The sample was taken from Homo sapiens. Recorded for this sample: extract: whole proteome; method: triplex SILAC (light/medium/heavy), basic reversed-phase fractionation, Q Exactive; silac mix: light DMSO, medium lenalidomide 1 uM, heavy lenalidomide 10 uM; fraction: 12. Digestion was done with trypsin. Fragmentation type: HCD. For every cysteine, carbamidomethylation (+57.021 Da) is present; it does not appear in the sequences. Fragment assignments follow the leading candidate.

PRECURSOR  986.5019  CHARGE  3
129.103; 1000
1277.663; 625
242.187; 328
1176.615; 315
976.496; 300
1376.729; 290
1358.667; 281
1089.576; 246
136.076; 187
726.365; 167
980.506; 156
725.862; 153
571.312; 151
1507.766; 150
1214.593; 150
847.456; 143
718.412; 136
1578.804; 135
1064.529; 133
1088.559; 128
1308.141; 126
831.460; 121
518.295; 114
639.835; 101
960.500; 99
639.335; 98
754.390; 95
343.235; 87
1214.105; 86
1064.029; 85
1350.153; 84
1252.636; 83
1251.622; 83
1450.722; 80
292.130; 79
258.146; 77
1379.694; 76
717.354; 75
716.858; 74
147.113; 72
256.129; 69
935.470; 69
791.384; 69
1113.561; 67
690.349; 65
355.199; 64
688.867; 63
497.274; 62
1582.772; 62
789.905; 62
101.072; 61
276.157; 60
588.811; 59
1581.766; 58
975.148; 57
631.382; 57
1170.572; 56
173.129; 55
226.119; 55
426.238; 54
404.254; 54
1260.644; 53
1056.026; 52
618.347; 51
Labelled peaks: 147.113 y1, 276.157 y2, 404.254 y3, 518.295 y4, 631.382 y5, 718.412 y6, 847.456 y7, 976.496 y8, 1089.576 y9, 1176.615 y10, 588.811 y10++, 1277.663 y11, 639.335 y11++, 1376.729 y12, 688.867 y12++, 1507.766 y13, 754.390 y13++, 1578.804 y14, 789.905 y14++, 935.470 y16++, 1064.029 y18++, 1113.561 y19++, 1170.572 y20++, 1214.105 y21++, 1308.141 y23++, 1358.667 y24++, 242.187 b2, 343.235 b3, 618.347 b6, 831.460 b8, 960.500 b9, 1088.559 b10, 1251.622 b11, 1379.694 b12, 690.349 b12++, 1450.722 b13, 725.862 b13++, 1581.766 b14, 791.384 b14++, 1056.026 b19++, 129.103 y1-H2O, 258.146 y2-H2O, 1260.644 y11-NH3, 1350.153 y24-NH3++, 716.858 b13-H2O++, 717.354 b13-NH3++, 980.506 p-H2O+++, 292.130 internal QY, 101.072 Imm-Q, 136.076 Imm-Y, 639.835 y11++ isotope, 726.365 b13++ isotope, 1064.529 y18++ isotope, 1252.636 b11 isotope, 1582.772 b14 isotope
Peptide call: LKTSTSNVEQYQAMVTSLEESLNKEK (prob. 0.99)
PTMs: none
Elemental formula: C125H209N33O47S
Error: +4.7 ppm
Stretches of unproven order: L1-K2, S4-T5